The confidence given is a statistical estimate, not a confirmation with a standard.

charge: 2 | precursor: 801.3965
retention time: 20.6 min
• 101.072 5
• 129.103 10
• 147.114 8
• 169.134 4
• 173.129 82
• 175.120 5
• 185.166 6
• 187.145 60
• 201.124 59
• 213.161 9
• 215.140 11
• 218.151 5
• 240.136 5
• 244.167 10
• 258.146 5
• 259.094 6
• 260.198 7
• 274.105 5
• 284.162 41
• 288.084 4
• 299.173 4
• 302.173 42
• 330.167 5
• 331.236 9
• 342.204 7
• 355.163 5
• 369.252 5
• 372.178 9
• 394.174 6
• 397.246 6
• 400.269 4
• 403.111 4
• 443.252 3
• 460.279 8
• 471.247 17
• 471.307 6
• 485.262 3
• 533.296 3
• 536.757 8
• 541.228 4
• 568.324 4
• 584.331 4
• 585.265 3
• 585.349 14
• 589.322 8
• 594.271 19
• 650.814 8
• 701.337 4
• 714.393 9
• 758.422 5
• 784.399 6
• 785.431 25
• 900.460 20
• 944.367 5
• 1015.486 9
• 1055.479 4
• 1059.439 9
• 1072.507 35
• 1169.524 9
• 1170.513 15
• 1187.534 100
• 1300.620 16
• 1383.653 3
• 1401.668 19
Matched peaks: 129.103 = y1-H2O, 147.114 = y1, 173.129 = a2, 187.145 = internal TI-CO, 201.124 = b2, 215.140 = internal TI, 244.167 = y2, 284.162 = b3-H2O, 288.084 = internal N[Deamidated]GD, 302.173 = b3, 330.167 = internal TIN[Deamidated], 397.246 = b4-H2O, 400.269 = y3, 403.111 = internal N[Deamidated]GDD, 471.307 = y4, 536.757 = y10²⁺, 568.324 = y5-NH3, 585.265 = y11-H2O²⁺, 585.349 = y5, 594.271 = y11²⁺, 650.814 = y12²⁺, 701.337 = y13²⁺, 714.393 = y6, 785.431 = y7, 900.460 = y8, 1015.486 = y9, 1055.479 = y10-NH3, 1072.507 = y10, 1169.524 = y11-H2O, 1170.513 = y11-NH3, 1187.534 = y11, 1300.620 = y12, 1383.653 = y13-H2O, 1401.668 = y13
Candidate: TVTIN[Deamidated]GDDAENARPK (0.99)
Mods: deamidation on N5 | Chemical formula: C65H108N20O27 | Precursor error: +5.7 ppm | Protein: ADP-sugar pyrophosphatase (NUDT5, Q9UKK9) | Residues: 145-159 | Protein's organism: Homo sapiens | Precursor neutral mass: 1600.778 Da

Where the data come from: Source organism: Homo sapiens. Fragmentation by HCD.